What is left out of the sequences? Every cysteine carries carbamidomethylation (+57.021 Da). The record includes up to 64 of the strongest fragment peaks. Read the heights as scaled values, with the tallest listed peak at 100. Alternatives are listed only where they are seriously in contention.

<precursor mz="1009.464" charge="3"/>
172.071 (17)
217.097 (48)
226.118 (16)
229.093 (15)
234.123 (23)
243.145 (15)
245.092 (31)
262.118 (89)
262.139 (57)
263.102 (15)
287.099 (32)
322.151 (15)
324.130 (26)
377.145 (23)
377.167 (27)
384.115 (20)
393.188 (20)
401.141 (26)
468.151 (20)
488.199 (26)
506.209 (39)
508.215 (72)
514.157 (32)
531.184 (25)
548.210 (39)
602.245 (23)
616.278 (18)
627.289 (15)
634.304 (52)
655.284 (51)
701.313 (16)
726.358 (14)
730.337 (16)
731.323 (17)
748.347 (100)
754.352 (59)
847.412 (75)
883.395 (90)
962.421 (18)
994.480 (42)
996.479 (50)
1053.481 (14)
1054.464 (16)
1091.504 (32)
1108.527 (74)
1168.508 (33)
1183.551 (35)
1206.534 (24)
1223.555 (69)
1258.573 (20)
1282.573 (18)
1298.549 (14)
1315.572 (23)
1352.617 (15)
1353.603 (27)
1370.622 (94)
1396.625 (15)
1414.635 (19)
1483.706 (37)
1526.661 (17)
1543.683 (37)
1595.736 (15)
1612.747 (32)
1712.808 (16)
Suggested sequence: FNNGDIPSHADFVEIFDNFVNKEDDK
Reliability: 0.99
Formula: C135H192N34O46
Calculated monoisotopic mass: 3025.3730 Da
Backbone bonds with an ion: 19 of 25
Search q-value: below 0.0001
Protein match: Putative tail fiber protein gp53-like C-terminal domain-containing protein (Fjoh_2057, A5FI81)
Residues: 12-37
Species: Flavobacterium johnsoniae
Observed mass: 3025.370 Da
Order taken from the database: F1-N2, N3-D5, P7-S8, H9-A10, D25-K26
What each peak is:
  172.071 internal NG
  229.093 internal NN
  234.123 a(2)
  243.145 internal NK
  245.092 b(2)-NH3
  262.118 b(2)
  262.139 y(2)
  263.102 internal DF
  287.099 internal NGD
  322.151 internal PSH
  324.130 internal HAD
  377.145 internal FDN
  377.167 y(3)
  393.188 internal PSHA
  401.141 internal NNGD
  488.199 y(4)-H2O
  506.209 y(4)
  508.215 internal PSHAD
  531.184 b(5)-NH3
  548.210 b(5)
  634.304 y(5)
  655.284 internal PSHADF
  730.337 y(6)-H2O
  731.323 y(6)-NH3
  748.347 y(6)
  847.412 y(7)
  994.480 y(8)
  1053.481 b(10)
  1091.504 y(18)^2
  1108.527 y(9)
  1168.508 b(11)
  1183.551 y(20)^2
  1206.534 y(10)-NH3
  1223.555 y(10)
  1298.549 b(12)-NH3
  1315.572 b(12)
  1352.617 y(11)-H2O
  1353.603 y(11)-NH3
  1370.622 y(11)
  1396.625 b(13)-H2O
  1414.635 b(13)
  1483.706 y(12)
  1526.661 b(14)-NH3
  1543.683 b(14)
  1595.736 y(13)-NH3
  1612.747 y(13)

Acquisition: Source species: Flavobacterium johnsoniae UW101. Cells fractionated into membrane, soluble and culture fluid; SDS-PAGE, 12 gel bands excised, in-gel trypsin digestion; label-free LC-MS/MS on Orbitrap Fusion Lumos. The protease used was trypsin. The experiment used Orbitrap Fusion Lumos as its mass spectrometer.